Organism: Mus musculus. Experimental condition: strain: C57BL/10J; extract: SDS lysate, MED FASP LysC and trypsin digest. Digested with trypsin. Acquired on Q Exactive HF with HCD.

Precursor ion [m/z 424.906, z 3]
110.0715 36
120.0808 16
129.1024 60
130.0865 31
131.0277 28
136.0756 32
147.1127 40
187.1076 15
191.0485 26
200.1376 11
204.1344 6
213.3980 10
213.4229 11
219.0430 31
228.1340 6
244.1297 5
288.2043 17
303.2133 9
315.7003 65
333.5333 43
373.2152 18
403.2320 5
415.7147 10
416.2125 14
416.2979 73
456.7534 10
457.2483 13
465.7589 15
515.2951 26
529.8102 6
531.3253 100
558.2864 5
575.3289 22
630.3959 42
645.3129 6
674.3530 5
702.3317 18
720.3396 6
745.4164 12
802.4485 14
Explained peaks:
129.1024	y(1)-H2O
147.1127	y(1)
130.0865	y(1)-NH3
515.2951	y(9) 2+
575.3289	y(5)
373.2152	y(3)-NH3
465.7589	y(8) 2+
802.4485	y(7)
457.2483	y(8)-NH3 2+
456.7534	y(8)-H2O 2+
244.1297	b(3)
Top candidate: SGVVQNIGQRSK - 90%
PTMs: none
Calculated mass: 1271.6946 Da
Cleavages seen: 5 of 11
Organism: Mus musculus
Apparently also in the isolation window: CDVDIRK [z=2] - b(2) 219.0430, y(2) 303.2133, y(3) 416.2979, y(4) 531.3253, y(5) 630.3959, y(6) 745.4164